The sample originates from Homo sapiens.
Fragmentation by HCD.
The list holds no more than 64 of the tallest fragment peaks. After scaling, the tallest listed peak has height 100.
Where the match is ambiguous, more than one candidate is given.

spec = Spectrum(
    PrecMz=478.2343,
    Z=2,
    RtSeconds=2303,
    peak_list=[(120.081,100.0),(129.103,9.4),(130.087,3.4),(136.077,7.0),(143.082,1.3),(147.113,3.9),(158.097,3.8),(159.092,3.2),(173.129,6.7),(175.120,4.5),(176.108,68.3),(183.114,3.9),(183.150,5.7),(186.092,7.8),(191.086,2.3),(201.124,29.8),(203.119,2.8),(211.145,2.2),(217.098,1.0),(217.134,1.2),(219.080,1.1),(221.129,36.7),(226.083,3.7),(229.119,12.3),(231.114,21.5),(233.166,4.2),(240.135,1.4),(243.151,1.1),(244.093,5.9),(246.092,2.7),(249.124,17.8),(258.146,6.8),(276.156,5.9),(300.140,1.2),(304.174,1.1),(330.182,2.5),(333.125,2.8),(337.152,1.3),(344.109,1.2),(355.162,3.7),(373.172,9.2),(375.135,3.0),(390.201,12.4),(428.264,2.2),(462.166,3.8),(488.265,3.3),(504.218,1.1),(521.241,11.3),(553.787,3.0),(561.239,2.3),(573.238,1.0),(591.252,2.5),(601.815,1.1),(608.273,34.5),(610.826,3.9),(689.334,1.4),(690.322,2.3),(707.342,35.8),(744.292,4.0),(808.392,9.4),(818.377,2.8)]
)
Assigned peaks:
y1 147.11
y2 276.16
y3 390.20
y4 521.24
y5 608.27
y6 707.34
y7 808.39
b2 249.12
y1-H2O 129.10
y1-NH3 130.09
y2-H2O 258.15
y3-NH3 373.17
y4-NH3 504.22
y5-NH3 591.25
y6-H2O 689.33
y6-NH3 690.32
b2-H2O 231.11
b3-H2O 330.18
a2 221.13
int. TV-CO 173.13
int. TV-H2O 183.11
int. SM-CO 191.09
int. TV 201.12
int. SM 219.08
int. NE-H2O 226.08
int. NE 244.09
int. MN 246.09
int. SMN 333.13
int. MNE 375.14
int. SMNE 462.17
imm. F 120.08
Best hit: FTVSMNEK (confidence 99%)
Elemental formula: C41H66N10O14S
Calculated mass: 954.4481 Da
Mass error: +6.3 ppm
Explained intensity: 71%
Cleavages seen: 7 of 7
From protein: Sulfotransferase 4A1 (SULT4A1, Q9BR01)
Protein's organism: Homo sapiens
Observed mass: 954.454 Da